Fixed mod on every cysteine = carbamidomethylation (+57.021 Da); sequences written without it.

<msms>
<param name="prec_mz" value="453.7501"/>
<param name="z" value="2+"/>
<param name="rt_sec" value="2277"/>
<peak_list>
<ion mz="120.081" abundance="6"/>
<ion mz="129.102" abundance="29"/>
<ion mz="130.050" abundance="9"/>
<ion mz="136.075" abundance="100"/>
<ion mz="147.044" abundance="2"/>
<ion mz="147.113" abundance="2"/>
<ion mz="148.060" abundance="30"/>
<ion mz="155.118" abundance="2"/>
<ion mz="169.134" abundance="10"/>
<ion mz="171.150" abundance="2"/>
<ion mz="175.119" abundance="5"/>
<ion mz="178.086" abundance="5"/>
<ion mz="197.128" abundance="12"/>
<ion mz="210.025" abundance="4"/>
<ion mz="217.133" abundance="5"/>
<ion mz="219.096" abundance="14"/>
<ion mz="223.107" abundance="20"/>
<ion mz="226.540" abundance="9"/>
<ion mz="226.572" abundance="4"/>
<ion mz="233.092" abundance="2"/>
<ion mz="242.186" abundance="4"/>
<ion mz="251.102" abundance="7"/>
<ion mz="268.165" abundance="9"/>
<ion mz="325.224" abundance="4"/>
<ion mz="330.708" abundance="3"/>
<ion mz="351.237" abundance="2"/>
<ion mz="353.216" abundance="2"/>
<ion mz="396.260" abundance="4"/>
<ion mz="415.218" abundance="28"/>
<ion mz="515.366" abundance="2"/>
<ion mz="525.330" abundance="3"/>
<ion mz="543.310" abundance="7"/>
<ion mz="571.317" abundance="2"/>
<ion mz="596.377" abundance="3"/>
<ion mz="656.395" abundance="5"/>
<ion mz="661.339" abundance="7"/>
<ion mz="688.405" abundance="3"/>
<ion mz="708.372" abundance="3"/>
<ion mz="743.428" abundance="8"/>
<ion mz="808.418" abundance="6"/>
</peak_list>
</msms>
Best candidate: YSLKPVAE
Confidence in the match: very high
Mods: none; Calculated monoisotopic mass: 905.4858 Da; Precursor error: -0.2 ppm; Cleavages seen: 6 of 7; Species: Fervidobacterium changbaicum; Termini: one end was not made by the enzyme
Ion assignments: [(148.060, "y1"), (219.096, "y2"), (415.218, "y4"), (543.310, "y5"), (656.395, "y6"), (743.428, "y7"), (251.102, "b2"), (688.405, "b6"), (130.050, "y1-H2O"), (233.092, "b2-H2O"), (571.317, "b5-H2O"), (223.107, "a2"), (169.134, "int PV-CO"), (197.128, "int PV"), (242.186, "int LK"), (268.165, "int PVA"), (325.224, "int KPV"), (396.260, "int KPVA"), (136.075, "immonium Y")]

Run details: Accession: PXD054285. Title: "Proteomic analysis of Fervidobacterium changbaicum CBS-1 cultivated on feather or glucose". The specimen is from Fervidobacterium changbaicum. Sample conditions: strain: CBS-1; genome: CP026721. Digestion was done with trypsin. Acquired on Orbitrap Exploris 480.